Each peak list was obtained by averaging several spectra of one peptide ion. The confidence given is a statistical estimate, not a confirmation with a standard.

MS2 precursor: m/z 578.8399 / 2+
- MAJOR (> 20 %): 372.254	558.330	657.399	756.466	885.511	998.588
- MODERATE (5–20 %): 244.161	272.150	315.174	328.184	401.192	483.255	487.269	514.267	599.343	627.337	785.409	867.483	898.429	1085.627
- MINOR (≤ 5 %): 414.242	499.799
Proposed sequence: ASIEVVWKPK, 99%
Modified residues: none
Elemental formula: C55H89N13O14
Monoisotopic mass: 1155.6652 Da
Matched intensity: 92%
Bond coverage: 8 of 9
Order not shown by the fragments: P9-K10
Ion assignments: 657.399: y5, 885.511: y7, 756.466: y6, 558.330: y4, 998.588: y8, 372.254: y3, 401.192: b4, 244.161: y2, 315.174: internal WK, 328.184: internal EVV, 599.343: b6, 272.150: b3, 867.483: y7-H2O, 785.409: b7, 1085.627: y9, 414.242: internal VWK, 499.799: y8^2

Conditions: organism=Zea mays. Precursor fragmentation: CID.